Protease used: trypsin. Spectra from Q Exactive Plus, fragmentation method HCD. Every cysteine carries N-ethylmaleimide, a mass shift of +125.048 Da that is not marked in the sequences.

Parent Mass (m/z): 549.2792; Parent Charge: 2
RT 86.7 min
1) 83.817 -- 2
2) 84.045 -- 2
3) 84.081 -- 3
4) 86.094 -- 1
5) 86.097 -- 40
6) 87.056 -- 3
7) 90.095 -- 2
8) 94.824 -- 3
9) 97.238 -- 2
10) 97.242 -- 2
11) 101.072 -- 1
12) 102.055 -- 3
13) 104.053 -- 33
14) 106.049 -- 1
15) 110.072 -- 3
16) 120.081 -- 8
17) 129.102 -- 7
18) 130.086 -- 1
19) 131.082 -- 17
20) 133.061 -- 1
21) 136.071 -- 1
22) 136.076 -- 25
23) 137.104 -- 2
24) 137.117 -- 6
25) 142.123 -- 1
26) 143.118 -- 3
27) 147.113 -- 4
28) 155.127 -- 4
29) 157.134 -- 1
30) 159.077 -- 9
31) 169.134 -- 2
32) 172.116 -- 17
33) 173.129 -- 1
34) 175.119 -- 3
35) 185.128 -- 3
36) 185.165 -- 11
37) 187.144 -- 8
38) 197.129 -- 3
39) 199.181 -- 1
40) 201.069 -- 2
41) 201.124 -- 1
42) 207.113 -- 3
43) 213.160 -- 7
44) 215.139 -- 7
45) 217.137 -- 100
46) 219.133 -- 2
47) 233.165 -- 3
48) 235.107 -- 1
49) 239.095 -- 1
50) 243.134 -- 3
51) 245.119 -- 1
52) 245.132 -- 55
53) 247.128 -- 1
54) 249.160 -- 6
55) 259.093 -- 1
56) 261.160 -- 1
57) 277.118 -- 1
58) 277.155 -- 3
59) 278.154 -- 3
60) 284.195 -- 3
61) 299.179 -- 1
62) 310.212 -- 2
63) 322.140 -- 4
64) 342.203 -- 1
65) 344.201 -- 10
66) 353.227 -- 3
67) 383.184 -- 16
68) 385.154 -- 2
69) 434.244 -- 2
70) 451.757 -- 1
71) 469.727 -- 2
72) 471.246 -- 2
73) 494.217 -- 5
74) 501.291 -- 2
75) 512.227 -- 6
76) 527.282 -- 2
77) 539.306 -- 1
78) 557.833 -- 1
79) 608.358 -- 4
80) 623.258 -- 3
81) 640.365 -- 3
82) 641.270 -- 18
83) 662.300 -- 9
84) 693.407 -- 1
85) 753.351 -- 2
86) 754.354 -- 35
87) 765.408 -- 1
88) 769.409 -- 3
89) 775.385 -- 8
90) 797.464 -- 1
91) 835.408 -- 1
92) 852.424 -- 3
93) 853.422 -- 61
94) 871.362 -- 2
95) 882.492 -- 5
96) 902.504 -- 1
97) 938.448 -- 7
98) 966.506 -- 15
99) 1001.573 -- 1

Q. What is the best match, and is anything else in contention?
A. MLVIEECK[+8.0142] [99%]

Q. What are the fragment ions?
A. 84.045 is Imm-E-H2O | 86.097 is Imm-L/I | 102.055 is Imm-E | 104.053 is Imm-M | 137.117 is y1-H2O | 155.127 is y1 | 185.165 is internal LV-CO | 213.160 is internal LV | 215.139 is internal IE-CO | 217.137 is a2 | 243.134 is internal IE | 245.132 is b2 | 259.093 is internal EE | 342.203 is internal VIE | 344.201 is b3 | 383.184 is y2 | 471.246 is internal VIEE | 494.217 is y3-H2O | 512.227 is y3 | 623.258 is y4-H2O | 641.270 is y4 | 754.354 is y5 | 835.408 is y6-H2O | 853.422 is y6 | 966.506 is y7

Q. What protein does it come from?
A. T-complex protein 1 subunit epsilon (CCT5, Q7KKI0), residues 372 to 379 (other genes whose proteins hold it: 1).

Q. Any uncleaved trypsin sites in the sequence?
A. No missed cleavages.

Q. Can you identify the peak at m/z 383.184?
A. The signal at m/z 383.184 corresponds to y2, namely the last 2 residues (CK), charge 1+.